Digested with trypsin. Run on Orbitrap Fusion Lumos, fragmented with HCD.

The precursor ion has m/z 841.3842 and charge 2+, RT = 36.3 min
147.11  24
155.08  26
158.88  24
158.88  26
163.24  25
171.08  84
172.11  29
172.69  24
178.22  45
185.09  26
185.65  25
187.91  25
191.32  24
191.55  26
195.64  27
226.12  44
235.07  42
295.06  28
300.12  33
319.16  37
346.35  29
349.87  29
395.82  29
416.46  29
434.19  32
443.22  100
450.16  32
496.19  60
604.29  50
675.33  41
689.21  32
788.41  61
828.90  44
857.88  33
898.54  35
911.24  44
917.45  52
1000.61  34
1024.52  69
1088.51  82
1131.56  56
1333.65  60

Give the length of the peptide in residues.
Length: 16 residues.

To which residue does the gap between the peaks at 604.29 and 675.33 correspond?
For a gap of 71.04, the match is alanine (A), with residue mass 71.04.

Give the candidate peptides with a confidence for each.
M[Oxidation]SNTTDVELAGLDGDK (99%)

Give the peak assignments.
- y1, 147.11
- y3, 319.16
- y4, 434.19
- y6, 604.29
- y7, 675.33
- y8, 788.41
- y9, 917.45
- y11, 1131.56
- y13, 1333.65
- b2, 235.07
- b4, 450.16
- b2-CH4SO, 171.08

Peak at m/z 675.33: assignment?
The annotation at m/z 675.33 is y7, which stands for the last 7 residues (AGLDGDK), charge 1+.